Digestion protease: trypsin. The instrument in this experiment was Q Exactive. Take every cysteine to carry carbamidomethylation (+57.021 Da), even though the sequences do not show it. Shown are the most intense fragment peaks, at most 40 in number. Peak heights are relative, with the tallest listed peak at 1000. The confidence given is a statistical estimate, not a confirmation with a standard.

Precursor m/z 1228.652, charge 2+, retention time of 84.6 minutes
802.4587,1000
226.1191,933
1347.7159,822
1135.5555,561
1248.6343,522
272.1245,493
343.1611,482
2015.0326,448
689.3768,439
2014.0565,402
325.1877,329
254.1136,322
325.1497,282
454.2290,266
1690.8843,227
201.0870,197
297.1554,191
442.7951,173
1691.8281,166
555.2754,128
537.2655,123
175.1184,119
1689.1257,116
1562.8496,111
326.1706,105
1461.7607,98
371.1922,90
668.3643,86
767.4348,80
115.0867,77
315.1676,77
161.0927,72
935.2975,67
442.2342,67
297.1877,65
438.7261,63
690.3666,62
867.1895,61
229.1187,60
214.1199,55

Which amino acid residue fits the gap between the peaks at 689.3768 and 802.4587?
Taking the difference yields 113.0819, in agreement with leucine or isoleucine (L/I), residue mass 113.0841.

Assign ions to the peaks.
175.1184	y1+
689.3768	y6+
802.4587	y7+
1135.5555	y10+
1248.6343	y11+
1347.7159	y12+
1690.8843	y15+
2015.0326	y18+
201.0870	b2+
272.1245	b3+
343.1611	b4+
442.2342	b5+
254.1136	b3-H2O+
325.1497	b4-H2O+
315.1676	a4+
214.1199	internal AAA
226.1191	internal PQ
229.1187	internal VE
325.1877	internal VPQ
326.1706	internal DLP
454.2290	internal PQVE
555.2754	internal PQVET
668.3643	internal PQVETI

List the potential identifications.
EAAAVPQVETIVLSMDLPFAQAR
Reliability: 99%
Alternatives: none

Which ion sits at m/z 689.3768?
mz=689.3768; ion=y6+; description=the last 6 residues (PFAQAR), charge 1+

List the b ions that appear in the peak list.
b2, b3, b4 and b5.